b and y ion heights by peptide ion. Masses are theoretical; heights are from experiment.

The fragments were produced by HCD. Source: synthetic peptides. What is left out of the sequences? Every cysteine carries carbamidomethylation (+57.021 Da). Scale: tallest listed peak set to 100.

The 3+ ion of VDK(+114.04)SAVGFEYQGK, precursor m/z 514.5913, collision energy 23
147.113 1 y1
204.134 9 y2
215.103 8 b2
308.158 5 b5^2
312.653 2 y5^2
332.193 5 y3
357.693 11 b6^2
386.187 29 y6^2
414.698 19 y7^2
457.241 4 b3
459.738 4 b8^2
464.232 10 y8^2
495.256 40 y4
499.751 1 y9^2
524.259 5 b9^2
544.273 2 b4
615.310 50 b5
624.299 67 y5
664.336 19 y11^2
714.378 37 b6
721.849 18 y12^2
828.389 100 y7
918.468 6 b8
927.457 6 y8
998.494 1 y9
1047.510 3 b9
1085.526 1 y10

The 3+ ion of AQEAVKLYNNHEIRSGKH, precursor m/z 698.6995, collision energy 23
156.077 72 y1
200.103 27 b2
329.146 9 b3
400.183 11 b4
428.225 1 y4
482.260 4 y8^2
499.251 7 b5
539.281 2 y9^2
584.326 3 y5
596.302 3 y10^2
627.346 1 b6
634.823 5 b11^2
677.834 12 y11^2
697.410 7 y6
734.376 17 y12^2
740.430 4 b7
755.886 1 b13^2
798.424 28 y13^2
826.453 5 y7
833.937 2 b14^2
847.958 14 y14^2
883.476 25 y15^2
905.963 2 b16^2
947.998 52 y16^2
963.512 1 y8
970.011 100 b17^2
1017.536 1 b9

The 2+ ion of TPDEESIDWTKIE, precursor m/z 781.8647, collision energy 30
148.060 27 y1
199.108 43 b2
261.145 83 y2
314.135 48 b3
389.239 100 y3
443.177 57 b4
490.287 54 y4
572.220 58 b5
659.252 32 b6
676.366 59 y5
708.338 62 b12^2
731.341 99 y12^2
791.393 43 y6
887.363 88 b8
991.509 53 y8
1073.442 33 b9
1120.552 28 y9
1174.490 40 b10
1364.622 31 y11

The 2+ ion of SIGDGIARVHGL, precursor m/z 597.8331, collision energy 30
189.123 4 y2
201.123 41 b2
258.145 12 b3
326.182 21 y3
373.172 9 b4
411.751 24 y8^2
469.264 7 y9^2
497.775 53 y10^2
503.775 36 b10^2
532.286 16 b11^2
554.317 14 y11^2
581.352 6 y5
652.389 33 y6
765.473 6 y7
770.416 6 b8
822.494 33 y8
869.484 16 b9
937.521 11 y9
994.543 100 y10

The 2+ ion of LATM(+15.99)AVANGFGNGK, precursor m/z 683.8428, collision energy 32
147.113 8 y1
185.128 26 b2
204.134 15 y2
286.176 16 b3
318.177 8 y3
375.199 29 y4
433.212 6 b4
504.249 12 b5
522.267 11 y5
541.258 6 y11^2
579.289 33 y6
591.782 7 y12^2
603.317 5 b6
627.301 1 y13^2
693.331 37 y7
764.369 100 y8
845.419 4 b9
863.437 53 y9
934.474 67 y10
1081.510 10 y11
1182.557 6 y12
1253.594 2 y13

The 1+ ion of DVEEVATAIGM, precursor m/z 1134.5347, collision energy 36
150.058 2 y1
207.080 3 y2
215.103 26 b2
320.164 6 y3
344.145 38 b3
473.188 100 b4
492.249 1 y5
572.256 44 b5
643.293 25 b6
744.341 10 b7
815.378 5 b8

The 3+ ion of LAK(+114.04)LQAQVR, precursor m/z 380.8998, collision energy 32
175.119 45 y1
185.128 18 b2
214.137 4 b3^2
270.679 3 b4^2
274.187 30 y2
402.246 47 y3
427.266 41 b3
473.283 100 y4
478.785 3 y7^2
540.350 9 b4
601.342 47 y5
668.409 2 b5
714.426 42 y6

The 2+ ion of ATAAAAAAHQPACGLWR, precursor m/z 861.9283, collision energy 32
173.092 2 b2
175.119 8 y1
244.129 9 b3
315.166 18 b4
361.198 2 y2
386.203 15 b5
457.241 17 b6
528.278 14 b7
531.304 3 y4
562.775 8 y9^2
598.293 5 y10^2
599.315 8 b8
633.812 9 y11^2
669.330 7 y12^2
691.334 3 y5
704.849 8 y13^2
736.374 14 b9
740.367 7 y14^2
775.886 7 y15^2
826.410 2 y16^2
859.424 100 y7
864.432 21 b10
987.483 36 y8
1124.542 52 y9
1195.579 37 y10
1249.574 2 b14
1266.616 32 y11
1337.653 24 y12
1408.690 12 y13
1479.727 3 y14

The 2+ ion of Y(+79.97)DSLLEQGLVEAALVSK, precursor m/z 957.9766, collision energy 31
147.113 10 y1
234.145 55 y2
333.213 29 y3
359.064 68 b2
446.096 75 b3
446.297 31 y4
517.334 14 y5
559.180 28 b4
588.372 29 y6
672.264 14 b5
717.414 53 y7
816.483 49 y8
986.588 90 y10
1114.647 77 y11
1243.689 100 y12
1356.773 69 y13

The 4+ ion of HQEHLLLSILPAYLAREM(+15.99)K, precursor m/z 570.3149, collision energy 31
147.113 3 y1
266.125 9 b2
266.617 40 b4^2
294.148 7 y2
323.159 94 b5^2
365.527 2 y9^3
379.701 59 b6^2
382.210 3 y6^2
395.167 6 b3
436.243 27 b7^2
463.742 6 y7^2
479.759 36 b8^2
499.260 5 y8^2
532.226 82 b4
547.787 100 y9^2
579.292 5 y4
592.843 14 b10^2
604.329 30 y10^2
641.369 2 b11^2
645.310 41 b5
650.329 20 y5
660.871 7 y11^2
676.888 3 b12^2
704.387 27 y12^2
758.394 18 b6
760.929 18 y13^2
763.413 23 y6
817.471 6 y14^2
871.478 5 b7
926.476 19 y7
958.510 5 b8
997.514 13 y8
1071.595 3 b9
1094.566 59 y9
1184.679 4 b10
1207.650 5 y10

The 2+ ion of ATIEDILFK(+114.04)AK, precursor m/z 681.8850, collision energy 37
147.113 13 y1
173.092 26 b2
218.150 11 y2
286.176 7 b3
415.219 8 b4
460.288 100 y3
530.246 19 b5
607.356 73 y4
720.440 55 y5
833.524 15 y6
948.551 26 y7
1077.594 27 y8